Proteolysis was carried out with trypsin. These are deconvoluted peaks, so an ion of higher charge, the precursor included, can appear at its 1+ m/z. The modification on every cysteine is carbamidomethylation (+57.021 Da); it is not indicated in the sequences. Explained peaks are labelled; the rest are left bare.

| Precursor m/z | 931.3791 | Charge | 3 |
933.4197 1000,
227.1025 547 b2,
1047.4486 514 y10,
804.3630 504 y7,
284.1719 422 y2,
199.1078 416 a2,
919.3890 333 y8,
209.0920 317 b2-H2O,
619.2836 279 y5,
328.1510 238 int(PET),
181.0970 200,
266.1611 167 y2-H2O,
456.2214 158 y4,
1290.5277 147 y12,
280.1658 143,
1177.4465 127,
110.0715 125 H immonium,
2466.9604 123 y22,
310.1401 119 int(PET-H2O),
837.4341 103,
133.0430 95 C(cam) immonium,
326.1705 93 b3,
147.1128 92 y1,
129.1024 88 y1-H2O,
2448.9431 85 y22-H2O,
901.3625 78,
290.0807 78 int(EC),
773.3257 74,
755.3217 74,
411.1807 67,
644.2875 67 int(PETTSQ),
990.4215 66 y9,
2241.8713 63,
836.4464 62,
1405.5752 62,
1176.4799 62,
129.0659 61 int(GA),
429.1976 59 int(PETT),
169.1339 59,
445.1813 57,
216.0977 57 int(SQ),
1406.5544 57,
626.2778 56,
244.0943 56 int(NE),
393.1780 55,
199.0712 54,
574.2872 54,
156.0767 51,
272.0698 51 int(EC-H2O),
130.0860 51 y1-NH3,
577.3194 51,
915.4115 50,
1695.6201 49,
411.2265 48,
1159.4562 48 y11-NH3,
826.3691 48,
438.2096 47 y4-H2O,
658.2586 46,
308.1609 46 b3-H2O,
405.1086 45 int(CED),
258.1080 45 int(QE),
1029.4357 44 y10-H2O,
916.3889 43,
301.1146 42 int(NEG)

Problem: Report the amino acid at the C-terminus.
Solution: K, lysine.

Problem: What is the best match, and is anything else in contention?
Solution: EPVPETTSQECEDNEGADGQYGDHK
Reliability: firm, 99%

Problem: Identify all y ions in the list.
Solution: y1, y2, y4, y5, y7, y8, y9, y10, y12 and y22.